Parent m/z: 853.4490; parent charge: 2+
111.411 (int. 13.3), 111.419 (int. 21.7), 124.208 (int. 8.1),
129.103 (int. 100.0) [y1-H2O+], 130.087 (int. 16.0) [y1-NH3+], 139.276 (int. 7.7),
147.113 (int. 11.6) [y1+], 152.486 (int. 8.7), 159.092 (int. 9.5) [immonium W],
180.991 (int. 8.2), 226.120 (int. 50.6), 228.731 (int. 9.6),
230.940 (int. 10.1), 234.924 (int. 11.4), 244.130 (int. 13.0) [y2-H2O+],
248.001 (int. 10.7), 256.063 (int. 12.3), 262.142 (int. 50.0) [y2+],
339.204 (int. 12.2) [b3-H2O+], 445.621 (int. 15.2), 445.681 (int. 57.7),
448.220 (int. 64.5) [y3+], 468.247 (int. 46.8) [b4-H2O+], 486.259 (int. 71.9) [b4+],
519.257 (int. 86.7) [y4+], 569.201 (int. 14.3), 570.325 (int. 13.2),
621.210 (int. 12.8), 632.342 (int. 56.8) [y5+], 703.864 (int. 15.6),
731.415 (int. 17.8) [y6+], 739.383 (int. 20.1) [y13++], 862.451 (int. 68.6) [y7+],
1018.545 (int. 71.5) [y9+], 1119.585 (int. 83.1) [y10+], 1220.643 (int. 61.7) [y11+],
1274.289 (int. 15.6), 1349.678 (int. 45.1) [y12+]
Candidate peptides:
1) LDKETTGVMVLAWDK: confident
Modified residues: none; Elemental formula: C76H124N18O24S; Calculated monoisotopic mass: 1704.8757 Da; Error: +4.6 ppm; Protein match: Pseudouridylate synthase RPUSD4, mitochondrial (RPUSD4, Q96CM3); Taxon: Homo sapiens; Stretches of unproven order: L1-D2, G7-V8

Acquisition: Source organism: Homo sapiens. Proteins were digested with trypsin. Fragment ions were generated by HCD.